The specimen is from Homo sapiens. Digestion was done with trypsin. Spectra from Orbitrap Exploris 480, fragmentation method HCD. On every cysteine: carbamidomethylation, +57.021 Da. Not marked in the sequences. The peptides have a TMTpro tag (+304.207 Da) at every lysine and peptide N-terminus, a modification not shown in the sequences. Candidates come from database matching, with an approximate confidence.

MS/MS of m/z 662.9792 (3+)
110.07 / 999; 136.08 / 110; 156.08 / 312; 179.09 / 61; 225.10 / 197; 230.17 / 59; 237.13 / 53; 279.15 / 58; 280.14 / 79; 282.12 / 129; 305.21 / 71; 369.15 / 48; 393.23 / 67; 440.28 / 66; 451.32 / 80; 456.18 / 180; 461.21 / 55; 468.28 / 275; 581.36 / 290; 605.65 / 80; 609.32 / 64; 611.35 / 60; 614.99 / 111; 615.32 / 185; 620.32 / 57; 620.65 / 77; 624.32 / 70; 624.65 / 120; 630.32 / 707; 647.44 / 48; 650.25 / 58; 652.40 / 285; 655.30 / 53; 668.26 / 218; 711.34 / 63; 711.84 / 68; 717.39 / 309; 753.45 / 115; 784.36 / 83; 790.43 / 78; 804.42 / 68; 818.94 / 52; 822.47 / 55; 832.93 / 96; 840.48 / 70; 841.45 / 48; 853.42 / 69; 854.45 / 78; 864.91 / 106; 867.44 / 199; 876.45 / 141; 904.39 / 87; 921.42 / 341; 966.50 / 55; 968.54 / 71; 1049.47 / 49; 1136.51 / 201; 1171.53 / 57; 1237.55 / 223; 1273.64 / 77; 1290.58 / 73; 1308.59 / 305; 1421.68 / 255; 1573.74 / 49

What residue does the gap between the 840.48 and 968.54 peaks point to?
Gap: 128.06 | Match: glutamine (Q) | Residue mass: 128.06

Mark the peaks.
156.08 is y1 +H, 668.26 is y12^2, 468.28 is b1 +Y, 581.36 is b2 +L, 652.40 is b3 +A, 753.45 is b4 +T, 840.48 is b5 +S, 968.54 is b6 +Q, 611.35 is b8^2 +PR, 717.39 is b10^2 +PD, 804.42 is b12^2 +SS, 832.93 is b13^2 +G, 225.10 is y2-H3PO4, 282.12 is y3-H3PO4, 369.15 is y4-H3PO4, 456.18 is y5-H3PO4, 921.42 is y9-H3PO4, 461.21 is y9-H3PO4^2, 1049.47 is y10-H3PO4, 1136.51 is y11-H3PO4, 1237.55 is y12-H3PO4, 1308.59 is y13-H3PO4, 1421.68 is y14-H3PO4, 711.34 is y14-H3PO4^2, 822.47 is b5-H2O, 867.44 is b14-H3PO4^2, 440.28 is a1, 630.32 is prec-H3PO4^3, 110.07 is imm. H, 136.08 is imm. Y, 305.21 is intact tag, 711.84 is y14-H3PO4^2 13C

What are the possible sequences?
YLATSQPRPDSSGS[Phospho]H [confident, 99%]

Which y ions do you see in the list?
y1 and y12.

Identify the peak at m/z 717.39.
The ion observed at m/z 717.39 is b10^2. It represents the first 10 residues (YLATSQPRPD), charge 2+.